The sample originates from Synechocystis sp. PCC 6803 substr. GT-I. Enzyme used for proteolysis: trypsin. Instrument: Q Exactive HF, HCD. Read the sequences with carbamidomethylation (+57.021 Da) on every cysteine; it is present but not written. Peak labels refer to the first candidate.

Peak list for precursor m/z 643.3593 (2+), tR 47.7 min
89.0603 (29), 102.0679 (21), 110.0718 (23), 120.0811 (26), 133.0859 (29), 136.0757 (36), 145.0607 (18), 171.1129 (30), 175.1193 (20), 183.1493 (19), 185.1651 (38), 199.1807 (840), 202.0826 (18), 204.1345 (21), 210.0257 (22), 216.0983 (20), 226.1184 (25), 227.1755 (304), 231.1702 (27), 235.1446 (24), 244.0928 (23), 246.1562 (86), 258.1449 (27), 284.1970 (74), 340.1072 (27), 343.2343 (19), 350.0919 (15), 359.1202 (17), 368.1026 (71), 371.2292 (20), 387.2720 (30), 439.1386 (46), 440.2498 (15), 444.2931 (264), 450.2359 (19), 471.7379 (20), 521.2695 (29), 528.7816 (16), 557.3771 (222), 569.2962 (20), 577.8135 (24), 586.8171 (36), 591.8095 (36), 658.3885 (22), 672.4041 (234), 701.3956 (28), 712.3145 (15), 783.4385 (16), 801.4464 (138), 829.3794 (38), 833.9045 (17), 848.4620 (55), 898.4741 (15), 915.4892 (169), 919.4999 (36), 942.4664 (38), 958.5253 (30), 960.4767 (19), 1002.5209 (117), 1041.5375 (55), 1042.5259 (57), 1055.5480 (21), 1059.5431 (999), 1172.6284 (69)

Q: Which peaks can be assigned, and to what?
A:
- y2, 231.1702
- y3, 387.2720
- y4, 444.2931
- y5, 557.3771
- y6, 672.4041
- y7, 801.4464
- y8, 915.4892
- y9, 1002.5209
- y10, 1059.5431
- y11, 1172.6284
- y11²⁺, 586.8171
- b2, 227.1755
- b3, 284.1970
- b4, 371.2292
- b10, 1055.5480
- y7-H2O, 783.4385
- y10-H2O, 1041.5375
- y10-NH3, 1042.5259
- y10-H2O²⁺, 521.2695
- y11-H2O²⁺, 577.8135
- b7-NH3, 712.3145
- a2, 199.1807
- a4, 343.2343
- int GS, 145.0607
- int LG, 171.1129
- int SN, 202.0826
- int NE-CO, 216.0983
- int NE, 244.0928
- int LGS, 258.1449
- int NED, 359.1202

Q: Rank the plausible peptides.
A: LLGSNEDIGRLV 0.99

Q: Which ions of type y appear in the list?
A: y2, y3, y4, y5, y6, y7, y8, y9, y10 and y11.

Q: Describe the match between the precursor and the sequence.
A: The error is +0.2 ppm, given a calculated m/z of 643.3592.

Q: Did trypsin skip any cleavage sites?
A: Missed cleavage count: 1; located after R10.

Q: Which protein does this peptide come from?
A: Sll0493 protein (sll0493, Q55496), residues 217 to 228.